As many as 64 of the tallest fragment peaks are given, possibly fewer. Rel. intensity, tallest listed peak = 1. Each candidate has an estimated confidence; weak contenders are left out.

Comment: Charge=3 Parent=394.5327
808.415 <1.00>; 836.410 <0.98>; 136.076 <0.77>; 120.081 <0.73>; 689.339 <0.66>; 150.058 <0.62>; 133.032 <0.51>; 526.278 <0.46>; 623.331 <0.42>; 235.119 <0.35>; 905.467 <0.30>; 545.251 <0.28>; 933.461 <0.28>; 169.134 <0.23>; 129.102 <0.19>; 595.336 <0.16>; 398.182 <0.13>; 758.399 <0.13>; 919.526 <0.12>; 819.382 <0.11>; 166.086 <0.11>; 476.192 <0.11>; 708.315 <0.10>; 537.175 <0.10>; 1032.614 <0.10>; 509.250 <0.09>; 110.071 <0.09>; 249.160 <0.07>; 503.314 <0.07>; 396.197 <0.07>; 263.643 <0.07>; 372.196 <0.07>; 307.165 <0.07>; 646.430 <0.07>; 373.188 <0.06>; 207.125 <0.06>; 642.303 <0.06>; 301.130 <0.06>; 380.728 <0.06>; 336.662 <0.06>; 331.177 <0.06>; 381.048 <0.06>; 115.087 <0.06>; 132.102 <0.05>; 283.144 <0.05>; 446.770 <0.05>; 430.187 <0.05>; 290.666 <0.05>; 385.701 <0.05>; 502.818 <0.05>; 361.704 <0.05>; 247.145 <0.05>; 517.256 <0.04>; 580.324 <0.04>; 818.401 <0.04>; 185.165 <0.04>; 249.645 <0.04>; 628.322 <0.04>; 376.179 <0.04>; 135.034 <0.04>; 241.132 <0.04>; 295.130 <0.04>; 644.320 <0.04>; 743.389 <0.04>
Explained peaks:
110.071: imm. H
120.081: imm. F
136.076: imm. Y
150.058: y1
207.125: internal-PH-CO
235.119: internal-PH
263.643: b4(2+)
301.130: internal-HY
336.662: b5-NH3(2+)
372.196: b3-NH3
398.182: internal-YPH
509.250: b4-NH3
526.278: b4
545.251: internal-PHYF
642.303: internal-PHYFP
689.339: b5
808.415: a6
818.401: b6-H2O
819.382: b6-NH3
836.410: b6
905.467: a7
933.461: b7
Top candidate: KYPHYFPVM (0.99)
Formula: C59H80N12O12S
Mass error: +2.0 ppm
Cleavages seen: 5 of 8
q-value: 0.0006
Observed mass: 1180.576 Da

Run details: The biological material was derived from Homo sapiens. The sample: material: primary tumor tissue (large intestine); clinical group: colorectal adenocarcinoma; extract: HLA class I peptides (W6/32 immunoprecipitation). Digestion enzyme: none used. Mass spectrometer used: Orbitrap Ascend.